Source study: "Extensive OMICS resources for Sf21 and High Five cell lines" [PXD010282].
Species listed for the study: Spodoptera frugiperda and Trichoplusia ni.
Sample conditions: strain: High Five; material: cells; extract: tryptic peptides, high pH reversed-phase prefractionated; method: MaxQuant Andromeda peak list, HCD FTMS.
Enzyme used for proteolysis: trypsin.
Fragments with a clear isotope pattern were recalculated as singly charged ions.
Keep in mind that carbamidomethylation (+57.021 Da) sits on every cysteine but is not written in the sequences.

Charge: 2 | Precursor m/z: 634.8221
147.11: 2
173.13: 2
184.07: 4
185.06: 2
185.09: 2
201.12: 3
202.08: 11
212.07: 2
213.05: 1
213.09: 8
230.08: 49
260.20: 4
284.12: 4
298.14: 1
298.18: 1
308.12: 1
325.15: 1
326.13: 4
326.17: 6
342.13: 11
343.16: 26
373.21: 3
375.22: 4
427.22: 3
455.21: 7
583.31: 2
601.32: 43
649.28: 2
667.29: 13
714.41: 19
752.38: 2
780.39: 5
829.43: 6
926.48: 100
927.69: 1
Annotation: 147.11 (y1), 260.20 (y2), 375.22 (y3), 601.32 (y5), 714.41 (y6), 829.43 (y7), 926.48 (y8), 230.08 (b2), 343.16 (b3), 583.31 (y5-H2O), 212.07 (b2-H2O), 213.05 (b2-NH3), 325.15 (b3-H2O), 326.13 (b3-NH3), 202.08 (a2), 185.09 (int(PD-CO)), 213.09 (int(PD)), 326.17 (int(DIP)), 342.13 (int(PED)), 455.21 (int(DIPE)), 667.29 (int(PDIPED))
Best hit: NDIPDIPEDIK
Reliability: 0.99
Monoisotopic mass: 1267.6296 Da; Precursor mass error: +0.0 ppm; Matched intensity: 90%; Cleavages seen: 8 of 10; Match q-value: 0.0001; Observed mass: 1267.630 Da